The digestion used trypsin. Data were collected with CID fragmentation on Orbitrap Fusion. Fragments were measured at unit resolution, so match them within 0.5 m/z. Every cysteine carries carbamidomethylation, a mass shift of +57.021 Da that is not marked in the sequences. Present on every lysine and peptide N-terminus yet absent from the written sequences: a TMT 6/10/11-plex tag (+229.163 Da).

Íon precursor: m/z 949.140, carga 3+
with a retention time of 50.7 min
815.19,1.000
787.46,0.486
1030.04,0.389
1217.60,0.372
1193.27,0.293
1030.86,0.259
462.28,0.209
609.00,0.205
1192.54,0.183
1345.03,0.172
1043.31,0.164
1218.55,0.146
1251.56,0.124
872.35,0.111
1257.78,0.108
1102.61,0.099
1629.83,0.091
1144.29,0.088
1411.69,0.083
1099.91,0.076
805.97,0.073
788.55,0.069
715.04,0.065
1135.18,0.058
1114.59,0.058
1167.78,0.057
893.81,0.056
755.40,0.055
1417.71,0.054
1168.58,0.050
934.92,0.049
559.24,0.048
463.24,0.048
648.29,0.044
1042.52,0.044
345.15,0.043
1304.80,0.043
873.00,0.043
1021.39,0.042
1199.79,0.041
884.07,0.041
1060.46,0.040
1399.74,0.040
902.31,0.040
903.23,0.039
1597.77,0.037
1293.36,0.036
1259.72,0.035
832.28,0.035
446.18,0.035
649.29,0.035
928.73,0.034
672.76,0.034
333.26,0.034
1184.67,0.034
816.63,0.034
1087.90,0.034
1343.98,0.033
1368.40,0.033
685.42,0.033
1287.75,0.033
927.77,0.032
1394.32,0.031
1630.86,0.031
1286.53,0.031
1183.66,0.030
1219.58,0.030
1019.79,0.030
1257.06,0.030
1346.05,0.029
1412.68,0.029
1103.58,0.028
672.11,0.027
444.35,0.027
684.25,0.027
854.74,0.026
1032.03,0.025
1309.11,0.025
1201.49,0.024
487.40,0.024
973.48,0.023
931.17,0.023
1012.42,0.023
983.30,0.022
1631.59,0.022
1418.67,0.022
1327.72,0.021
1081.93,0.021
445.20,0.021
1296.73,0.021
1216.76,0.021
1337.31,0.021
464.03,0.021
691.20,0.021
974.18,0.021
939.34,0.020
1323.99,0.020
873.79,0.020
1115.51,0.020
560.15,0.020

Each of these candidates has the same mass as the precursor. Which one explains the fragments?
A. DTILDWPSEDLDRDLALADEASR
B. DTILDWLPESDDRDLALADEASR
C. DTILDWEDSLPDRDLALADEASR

Answer C: DTILDWEDSLPDRDLALADEASR. Counting the matched b and y ions gives 25 for A, 26 for B and 31 for C.

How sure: confident
Fragment matches:
333.26 → y3
345.15 → b1
446.18 → b2
462.28 → y4
463.24 → y4 iso1
609.00 → y11^2+
648.29 → y6
715.04 → y13^2+
787.46 → b5
788.55 → b5 iso1
815.19 → y15^2+
872.35 → y16^2+
973.48 → b6
1030.04 → y18^2+
1042.52 → y10-18
1043.31 → b16^2+
1102.61 → b7
1103.58 → b7 iso1
1144.29 → y20^2+
1192.54 → b19^2+
1216.76 → y11
1217.60 → b8
1218.55 → b8 iso1
1251.56 → y22^2+
1304.80 → b9
1399.74 → b10-18
1411.69 → y13-17
1412.68 → y13-17 iso1
1417.71 → b10
1418.67 → b10 iso1
1629.83 → b12
1630.86 → b12 iso1